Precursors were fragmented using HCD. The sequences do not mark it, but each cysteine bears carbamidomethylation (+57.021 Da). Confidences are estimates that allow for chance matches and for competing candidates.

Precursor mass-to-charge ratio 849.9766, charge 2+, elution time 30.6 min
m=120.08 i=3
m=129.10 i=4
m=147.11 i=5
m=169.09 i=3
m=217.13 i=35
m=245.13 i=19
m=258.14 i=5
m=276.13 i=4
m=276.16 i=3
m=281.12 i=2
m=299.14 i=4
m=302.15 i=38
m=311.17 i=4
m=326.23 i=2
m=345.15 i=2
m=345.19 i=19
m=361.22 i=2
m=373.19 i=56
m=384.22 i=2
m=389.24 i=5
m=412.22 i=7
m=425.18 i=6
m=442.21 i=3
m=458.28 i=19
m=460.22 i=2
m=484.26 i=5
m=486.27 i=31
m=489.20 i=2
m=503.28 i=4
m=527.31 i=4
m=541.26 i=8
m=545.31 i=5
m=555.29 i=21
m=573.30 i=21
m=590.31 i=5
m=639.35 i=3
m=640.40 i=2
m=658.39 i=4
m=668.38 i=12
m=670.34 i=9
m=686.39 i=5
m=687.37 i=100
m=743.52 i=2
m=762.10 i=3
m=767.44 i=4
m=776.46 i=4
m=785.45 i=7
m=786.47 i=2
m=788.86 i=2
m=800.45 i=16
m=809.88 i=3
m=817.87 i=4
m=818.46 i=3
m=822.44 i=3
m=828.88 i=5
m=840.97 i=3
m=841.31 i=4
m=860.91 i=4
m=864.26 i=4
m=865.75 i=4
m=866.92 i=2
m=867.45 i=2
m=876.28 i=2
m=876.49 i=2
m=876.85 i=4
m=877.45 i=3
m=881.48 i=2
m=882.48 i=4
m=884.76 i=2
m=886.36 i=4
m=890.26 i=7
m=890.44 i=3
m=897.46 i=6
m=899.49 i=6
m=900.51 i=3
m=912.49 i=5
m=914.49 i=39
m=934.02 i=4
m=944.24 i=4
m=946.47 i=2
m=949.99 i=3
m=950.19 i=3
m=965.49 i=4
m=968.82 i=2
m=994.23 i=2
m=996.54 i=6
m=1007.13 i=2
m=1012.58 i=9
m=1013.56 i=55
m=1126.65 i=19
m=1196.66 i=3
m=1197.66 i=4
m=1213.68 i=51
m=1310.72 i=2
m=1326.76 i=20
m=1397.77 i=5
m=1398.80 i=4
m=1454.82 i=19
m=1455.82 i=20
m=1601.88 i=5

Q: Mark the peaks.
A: [(147.11, "y1"), (389.24, "y3"), (503.28, "y4"), (590.31, "y5"), (687.37, "y6"), (800.45, "y7"), (914.49, "y8"), (1013.56, "y9"), (1126.65, "y10"), (1213.68, "y11"), (1326.76, "y12"), (1454.82, "y14"), (1601.88, "y15"), (245.13, "b2"), (302.15, "b3"), (373.19, "b4"), (486.27, "b5"), (573.30, "b6"), (686.39, "b7"), (785.45, "b8"), (899.49, "b9"), (1012.58, "b10"), (1196.66, "b12"), (1310.72, "b13"), (129.10, "y1-H2O"), (258.14, "y2-H2O"), (670.34, "y6-NH3"), (897.46, "y8-NH3"), (555.29, "b6-H2O"), (668.38, "b7-H2O"), (767.44, "b8-H2O"), (881.48, "b9-H2O"), (882.48, "b9-NH3"), (217.13, "a2"), (345.19, "a4"), (458.28, "a5"), (545.31, "a6"), (658.39, "a7"), (840.97, "precursor-H2O^2+"), (276.13, "internal FGA"), (281.12, "internal PSN-H2O"), (299.14, "internal PSN"), (412.22, "internal NLPS"), (541.26, "internal PSNLE"), (120.08, "imm F"), (1197.66, "b12 M+1"), (1455.82, "y14 M+1")]

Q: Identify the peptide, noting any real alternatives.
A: PFGALSIVNLPSNLEK [99%]

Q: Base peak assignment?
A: The signal at m/z 687.37 corresponds to y6, namely the last 6 residues (PSNLEK), charge 1+.

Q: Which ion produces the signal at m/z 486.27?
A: m/z 486.27 = b5; the first 5 residues (PFGAL), charge 1+.